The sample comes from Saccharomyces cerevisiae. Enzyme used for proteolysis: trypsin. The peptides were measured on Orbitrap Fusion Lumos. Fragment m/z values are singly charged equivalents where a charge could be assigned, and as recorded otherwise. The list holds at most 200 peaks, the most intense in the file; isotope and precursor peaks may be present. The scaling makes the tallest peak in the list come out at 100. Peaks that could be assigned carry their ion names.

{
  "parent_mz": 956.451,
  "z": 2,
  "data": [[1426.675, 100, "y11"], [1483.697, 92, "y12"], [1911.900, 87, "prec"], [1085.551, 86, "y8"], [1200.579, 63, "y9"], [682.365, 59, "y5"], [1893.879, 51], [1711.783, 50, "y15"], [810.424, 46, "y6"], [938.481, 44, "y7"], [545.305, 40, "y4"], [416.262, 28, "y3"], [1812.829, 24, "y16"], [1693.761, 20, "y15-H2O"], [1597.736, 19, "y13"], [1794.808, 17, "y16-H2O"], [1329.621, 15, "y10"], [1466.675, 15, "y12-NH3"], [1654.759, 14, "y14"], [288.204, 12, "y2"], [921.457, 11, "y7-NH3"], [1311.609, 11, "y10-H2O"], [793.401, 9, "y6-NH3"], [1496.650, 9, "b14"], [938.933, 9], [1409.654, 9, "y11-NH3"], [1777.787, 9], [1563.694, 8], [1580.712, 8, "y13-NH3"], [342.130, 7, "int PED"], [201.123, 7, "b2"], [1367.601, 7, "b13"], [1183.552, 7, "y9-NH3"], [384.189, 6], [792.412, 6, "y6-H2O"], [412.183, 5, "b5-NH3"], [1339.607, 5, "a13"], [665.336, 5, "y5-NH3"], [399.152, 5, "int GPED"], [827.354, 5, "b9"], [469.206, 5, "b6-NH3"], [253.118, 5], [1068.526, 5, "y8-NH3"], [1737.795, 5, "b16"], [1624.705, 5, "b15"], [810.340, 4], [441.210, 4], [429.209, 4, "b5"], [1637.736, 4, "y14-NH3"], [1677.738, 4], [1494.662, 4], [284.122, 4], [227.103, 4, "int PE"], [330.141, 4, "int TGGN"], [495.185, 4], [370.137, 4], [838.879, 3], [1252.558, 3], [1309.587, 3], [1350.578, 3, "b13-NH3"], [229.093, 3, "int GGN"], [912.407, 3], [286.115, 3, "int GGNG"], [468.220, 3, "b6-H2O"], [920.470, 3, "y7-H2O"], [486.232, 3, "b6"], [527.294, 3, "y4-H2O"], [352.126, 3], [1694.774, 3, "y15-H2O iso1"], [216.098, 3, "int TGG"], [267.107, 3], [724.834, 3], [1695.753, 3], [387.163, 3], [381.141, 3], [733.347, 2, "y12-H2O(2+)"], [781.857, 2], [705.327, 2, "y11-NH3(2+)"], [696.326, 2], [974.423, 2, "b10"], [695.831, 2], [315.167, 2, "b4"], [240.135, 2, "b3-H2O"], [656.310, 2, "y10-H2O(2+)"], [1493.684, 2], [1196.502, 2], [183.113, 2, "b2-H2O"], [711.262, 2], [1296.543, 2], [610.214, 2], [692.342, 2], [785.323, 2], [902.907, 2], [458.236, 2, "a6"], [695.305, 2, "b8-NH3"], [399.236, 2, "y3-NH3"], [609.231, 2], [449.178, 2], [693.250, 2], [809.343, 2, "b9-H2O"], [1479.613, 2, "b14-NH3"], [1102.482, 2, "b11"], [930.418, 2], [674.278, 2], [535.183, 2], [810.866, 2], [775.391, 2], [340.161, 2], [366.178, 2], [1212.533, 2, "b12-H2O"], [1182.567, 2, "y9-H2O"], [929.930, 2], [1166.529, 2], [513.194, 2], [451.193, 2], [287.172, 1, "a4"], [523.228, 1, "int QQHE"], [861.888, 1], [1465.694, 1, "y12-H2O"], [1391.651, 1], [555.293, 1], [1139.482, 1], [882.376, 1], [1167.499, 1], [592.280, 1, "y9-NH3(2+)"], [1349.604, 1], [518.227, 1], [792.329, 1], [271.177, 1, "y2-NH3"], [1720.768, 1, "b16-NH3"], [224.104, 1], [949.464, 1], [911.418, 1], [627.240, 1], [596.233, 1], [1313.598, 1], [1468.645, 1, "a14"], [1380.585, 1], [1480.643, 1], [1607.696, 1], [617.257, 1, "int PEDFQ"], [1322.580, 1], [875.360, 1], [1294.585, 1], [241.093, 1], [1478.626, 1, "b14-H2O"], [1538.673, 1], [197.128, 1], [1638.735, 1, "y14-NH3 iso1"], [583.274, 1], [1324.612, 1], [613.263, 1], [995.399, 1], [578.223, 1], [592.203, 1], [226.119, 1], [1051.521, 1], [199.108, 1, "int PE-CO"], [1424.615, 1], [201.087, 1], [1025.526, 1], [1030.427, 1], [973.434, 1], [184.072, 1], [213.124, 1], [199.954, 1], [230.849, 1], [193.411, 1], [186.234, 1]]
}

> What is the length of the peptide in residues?
Peptide length = 17 residues.

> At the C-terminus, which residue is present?
Arginine, symbol R.

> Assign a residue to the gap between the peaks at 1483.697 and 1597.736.
The spacing of 114.039 matches asparagine (N), whose residue mass is 114.043.

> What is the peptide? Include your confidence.
VTGGNGPEDFQQHEQIR 0.99

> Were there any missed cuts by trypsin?
Zero missed sites.

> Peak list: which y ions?
y2, y3, y4, y5, y6, y7, y8, y9, y10, y11, y12, y13, y14, y15 and y16.